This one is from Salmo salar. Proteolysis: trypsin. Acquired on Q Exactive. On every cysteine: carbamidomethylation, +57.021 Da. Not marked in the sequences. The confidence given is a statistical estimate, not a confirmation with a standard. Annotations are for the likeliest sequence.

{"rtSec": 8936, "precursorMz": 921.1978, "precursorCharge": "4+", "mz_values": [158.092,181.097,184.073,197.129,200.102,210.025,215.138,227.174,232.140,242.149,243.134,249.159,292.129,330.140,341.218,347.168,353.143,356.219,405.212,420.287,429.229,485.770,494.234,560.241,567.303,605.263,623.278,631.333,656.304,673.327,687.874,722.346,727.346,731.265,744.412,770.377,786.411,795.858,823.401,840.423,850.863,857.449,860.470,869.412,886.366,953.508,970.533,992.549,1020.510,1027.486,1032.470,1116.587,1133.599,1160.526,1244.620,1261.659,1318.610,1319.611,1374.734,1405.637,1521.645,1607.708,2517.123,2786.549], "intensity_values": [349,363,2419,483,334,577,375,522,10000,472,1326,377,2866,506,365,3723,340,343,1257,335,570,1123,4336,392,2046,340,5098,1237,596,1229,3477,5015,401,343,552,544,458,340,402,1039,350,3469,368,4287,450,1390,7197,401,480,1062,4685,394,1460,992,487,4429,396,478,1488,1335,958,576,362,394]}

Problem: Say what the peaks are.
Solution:
232.140 → y2 +GR
347.168 → y3 +N[Deamidated]
494.234 → y4 +F
623.278 → y5 +E
722.346 → y6 +V
869.412 → y7 +F
1032.470 → y8 +Y
1160.526 → y9 +Q
1318.610 → y11 +GT
1405.637 → y12 +S
1607.708 → y14 +SD
673.327 → b6
786.411 → b7 +L
857.449 → b8 +A
970.533 → b9 +L
1133.599 → b10 +Y
1261.659 → b11 +Q
1374.734 → b12 +I
158.092 → y1-NH3
330.140 → y3-NH3
605.263 → y5-H2O
656.304 → b6-NH3
840.423 → b8-NH3
953.508 → b9-NH3
1244.620 → b11-NH3
200.102 → AQ internal
215.138 → LE-CO internal
227.174 → IL internal
242.149 → QL internal
243.134 → LE internal
292.129 → YQ internal
356.219 → ILE internal
405.212 → LYQ internal
560.241 → PYGNQ internal
1319.611 → y11 isotope

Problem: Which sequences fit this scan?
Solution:
  LPYGNQLALYQILEASTAQSDSGTQYFVEFN[Deamidated]GR (confidence 98%)

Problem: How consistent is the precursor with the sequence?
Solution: Referenced to the computed m/z of 921.1981, the error is -0.4 ppm.

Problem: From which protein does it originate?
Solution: Kininogen-1 (LOC106613935, A0A1S3T6N2), residues 54 to 86.

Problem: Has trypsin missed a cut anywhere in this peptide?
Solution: None present.

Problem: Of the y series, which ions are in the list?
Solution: y2, y3, y4, y5, y6, y7, y8, y9, y11, y12 and y14.